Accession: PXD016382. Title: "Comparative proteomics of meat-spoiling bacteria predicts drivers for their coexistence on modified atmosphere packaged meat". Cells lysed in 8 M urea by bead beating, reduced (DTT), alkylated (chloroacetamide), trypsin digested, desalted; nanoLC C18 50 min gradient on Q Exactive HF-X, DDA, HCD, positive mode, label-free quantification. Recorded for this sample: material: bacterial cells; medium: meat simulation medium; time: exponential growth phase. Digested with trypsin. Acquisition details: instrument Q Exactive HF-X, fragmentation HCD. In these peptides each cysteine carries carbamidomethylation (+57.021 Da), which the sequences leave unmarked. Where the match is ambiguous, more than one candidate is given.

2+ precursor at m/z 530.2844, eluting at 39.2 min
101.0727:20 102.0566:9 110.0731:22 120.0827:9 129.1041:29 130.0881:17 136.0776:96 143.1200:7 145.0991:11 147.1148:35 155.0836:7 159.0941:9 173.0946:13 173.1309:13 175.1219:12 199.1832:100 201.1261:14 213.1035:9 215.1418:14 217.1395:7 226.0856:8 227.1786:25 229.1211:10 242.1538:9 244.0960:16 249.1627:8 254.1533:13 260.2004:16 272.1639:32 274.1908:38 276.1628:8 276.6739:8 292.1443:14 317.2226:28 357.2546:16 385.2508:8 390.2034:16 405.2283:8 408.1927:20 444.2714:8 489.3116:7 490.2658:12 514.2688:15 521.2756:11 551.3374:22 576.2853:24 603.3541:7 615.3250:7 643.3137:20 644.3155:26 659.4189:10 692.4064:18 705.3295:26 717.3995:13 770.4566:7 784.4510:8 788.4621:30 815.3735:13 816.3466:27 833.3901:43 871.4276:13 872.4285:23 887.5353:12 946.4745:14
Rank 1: LLQEWNEK
Confidence in the match: 99%
Modified residues: none
Molecular formula: C48H74N12O15
Calculated monoisotopic mass: 1058.5397 Da
Mass error: +13.8 ppm
Explained intensity: 35%
Peak assignments:
147.11,y1
390.20,y3
576.29,y4
705.33,y5
833.39,y6
946.47,y7
227.18,b2
129.10,y1-18
130.09,y1-17
815.37,y6-18
408.19,y6-18^2
199.18,a2
521.28,p-18^2
101.07,imm(Q)
102.06,imm(E)
159.09,imm(W)
Probable second peptide in the scan: RIEDELDYPGHIK, charge 3, m/z 528.95; its peaks: y2 260.20, b4 514.27, y5 551.34, b5 643.31, b7 871.43